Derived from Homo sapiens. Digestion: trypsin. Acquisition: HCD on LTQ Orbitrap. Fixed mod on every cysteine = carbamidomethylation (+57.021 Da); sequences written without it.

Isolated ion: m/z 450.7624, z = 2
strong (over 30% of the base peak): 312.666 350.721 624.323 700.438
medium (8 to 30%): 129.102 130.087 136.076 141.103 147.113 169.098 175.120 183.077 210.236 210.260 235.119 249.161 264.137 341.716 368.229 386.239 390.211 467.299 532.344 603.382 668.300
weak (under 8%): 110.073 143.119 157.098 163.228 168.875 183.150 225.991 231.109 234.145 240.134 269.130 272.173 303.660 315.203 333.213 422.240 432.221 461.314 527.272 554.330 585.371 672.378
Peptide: (ac)-SAPAAKVSK, probability 0.99
Formula: C39H69N11O13; Calculated monoisotopic mass: 899.5076 Da; Precursor mass error: +2.9 ppm; Share of listed intensity explained: 55%; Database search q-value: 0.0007; Taxon: Homo sapiens; Order not shown by the fragments: none
Matched peaks: 129.10 [y1-H2O]; 130.09 [y1-NH3]; 141.10 [AP-CO internal]; 147.11 [y1]; 169.10 [AP internal]; 183.08 [b2-H2O]; 234.15 [y2]; 240.13 [APA internal]; 315.20 [y3-H2O]; 333.21 [y3]; 341.72 [y7-H2O++]; 350.72 [y7++]; 368.23 [PAAK internal]; 386.24 [y8++]; 461.31 [y4]; 467.30 [PAAKV internal]; 532.34 [y5]; 554.33 [PAAKVS internal]; 585.37 [y6-H2O]; 603.38 [y6]; 700.44 [y7]